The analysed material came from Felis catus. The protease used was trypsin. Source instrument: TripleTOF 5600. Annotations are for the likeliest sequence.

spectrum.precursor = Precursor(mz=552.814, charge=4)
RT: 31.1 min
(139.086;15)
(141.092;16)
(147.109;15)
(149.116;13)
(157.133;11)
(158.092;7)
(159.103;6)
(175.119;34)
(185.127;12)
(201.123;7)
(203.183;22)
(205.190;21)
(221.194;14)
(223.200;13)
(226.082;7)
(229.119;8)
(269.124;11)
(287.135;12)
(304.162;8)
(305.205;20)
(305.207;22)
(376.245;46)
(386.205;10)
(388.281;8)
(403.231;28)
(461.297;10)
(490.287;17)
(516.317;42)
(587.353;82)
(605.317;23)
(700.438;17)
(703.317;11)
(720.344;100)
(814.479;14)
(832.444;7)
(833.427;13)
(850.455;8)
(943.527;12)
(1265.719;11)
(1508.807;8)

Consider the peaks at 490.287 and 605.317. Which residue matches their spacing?
With a residue mass of 115.027, aspartate (D) matches the gap of 115.030.

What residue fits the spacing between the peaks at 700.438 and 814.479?
Spacing 114.041 -> asparagine (N), residue mass 114.043.

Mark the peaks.
- int. IA-CO, 157.133
- y1-NH3, 158.092
- y1, 175.119
- int. IA, 185.127
- int. DL-CO, 201.123
- int. DL, 229.119
- y2-NH3, 287.135
- y2, 304.162
- b1, 376.245
- y3-NH3, 386.205
- y3, 403.231
- b2, 490.287
- y4, 516.317
- y5, 587.353
- b3, 605.317
- y6, 700.438
- b4-NH3, 703.317
- b4, 720.344
- y7, 814.479
- b5, 833.427
- y8, 943.527
- b6, 1265.719
- b8, 1508.807

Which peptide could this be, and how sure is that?
[iTRAQ8plex]-ANDDLK[iTRAQ8plex]ENIAIVER
Conf.: near certain

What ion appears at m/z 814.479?
The ion y7 accounts for m/z 814.479: the last 7 residues (NIAIVER), charge 1+.